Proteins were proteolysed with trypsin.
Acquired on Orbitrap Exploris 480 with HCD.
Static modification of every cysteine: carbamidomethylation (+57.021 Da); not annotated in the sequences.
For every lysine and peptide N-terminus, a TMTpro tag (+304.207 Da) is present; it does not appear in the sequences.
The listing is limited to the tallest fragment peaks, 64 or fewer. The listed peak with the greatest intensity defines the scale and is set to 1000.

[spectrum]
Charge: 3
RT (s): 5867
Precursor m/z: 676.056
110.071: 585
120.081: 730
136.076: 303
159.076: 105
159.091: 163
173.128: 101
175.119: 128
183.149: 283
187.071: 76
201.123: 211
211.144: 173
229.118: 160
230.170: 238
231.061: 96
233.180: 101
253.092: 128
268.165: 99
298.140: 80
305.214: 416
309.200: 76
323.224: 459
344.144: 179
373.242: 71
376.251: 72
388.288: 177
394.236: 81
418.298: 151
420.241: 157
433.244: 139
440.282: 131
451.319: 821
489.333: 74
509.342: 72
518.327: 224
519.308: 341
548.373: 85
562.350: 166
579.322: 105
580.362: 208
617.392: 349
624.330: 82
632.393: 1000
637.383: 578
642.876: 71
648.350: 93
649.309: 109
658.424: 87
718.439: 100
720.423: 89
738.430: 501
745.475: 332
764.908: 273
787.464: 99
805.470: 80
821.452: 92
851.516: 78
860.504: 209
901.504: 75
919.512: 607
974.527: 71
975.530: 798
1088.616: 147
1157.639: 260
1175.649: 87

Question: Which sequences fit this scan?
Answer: DVILDDLSLTGEK
ID confidence: 0.99

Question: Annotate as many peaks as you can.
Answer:
- 159.076: TG internal
- 173.128: LS-CO internal
- 187.071: GE internal
- 201.123: LS internal
- 229.118: LD internal
- 231.061: DD internal
- 305.214: intact tag
- 344.144: LDD internal
- 420.241: b(1)
- 451.319: y(1)
- 519.308: b(2)
- 562.350: y(2)-H2O
- 580.362: y(2)
- 632.393: b(3)
- 637.383: y(3)
- 720.423: y(4)-H2O
- 738.430: y(4)
- 745.475: b(4)
- 851.516: y(5)
- 860.504: b(5)
- 975.530: b(6)
- 1088.616: b(7)
- 1157.639: b(8)-H2O
- 1175.649: b(8)

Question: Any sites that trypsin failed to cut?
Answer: None were missed.

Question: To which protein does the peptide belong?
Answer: Dysferlin (DYSF, O75923), residues 1822 to 1834.

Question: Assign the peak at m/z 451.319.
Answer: Ion: y(1). m/z: 451.319. Corresponds to the last residue (K), charge 1+.